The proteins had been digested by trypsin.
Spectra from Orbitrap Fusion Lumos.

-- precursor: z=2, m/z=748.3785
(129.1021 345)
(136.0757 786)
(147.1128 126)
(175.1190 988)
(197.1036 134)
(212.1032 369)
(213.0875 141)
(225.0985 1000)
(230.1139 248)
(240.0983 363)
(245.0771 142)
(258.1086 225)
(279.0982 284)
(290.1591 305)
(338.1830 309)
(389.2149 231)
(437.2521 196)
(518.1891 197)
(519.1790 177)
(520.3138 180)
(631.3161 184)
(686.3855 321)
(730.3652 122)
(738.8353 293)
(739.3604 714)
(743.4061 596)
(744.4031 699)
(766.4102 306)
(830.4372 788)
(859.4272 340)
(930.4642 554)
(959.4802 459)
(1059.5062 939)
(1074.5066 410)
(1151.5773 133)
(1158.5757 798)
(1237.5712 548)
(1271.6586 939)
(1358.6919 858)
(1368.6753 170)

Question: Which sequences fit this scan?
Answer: HSLVEADIAAQADR, confident

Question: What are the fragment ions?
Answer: [(175.1190, "y1+"), (197.1036, "a2+"), (225.0985, "b2+"), (338.1830, "b3+"), (437.2521, "b4+"), (631.3161, "y6+"), (744.4031, "y7+"), (859.4272, "y8+"), (930.4642, "y9+"), (1059.5062, "y10+"), (1158.5757, "y11+"), (1271.6586, "y12+"), (1358.6919, "y13+")]

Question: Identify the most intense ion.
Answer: m/z: 225.0985 | Ion: b2+ | Description: the first 2 residues (HS), charge 1+

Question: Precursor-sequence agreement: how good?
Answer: The calculated value is m/z 748.3786, and the resulting error is -0.1 ppm.

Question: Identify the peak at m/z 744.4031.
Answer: The annotation at m/z 744.4031 is y7+, which stands for the last 7 residues (IAAQADR), charge 1+.

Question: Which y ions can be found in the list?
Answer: y1, y6, y7, y8, y9, y10, y11, y12 and y13.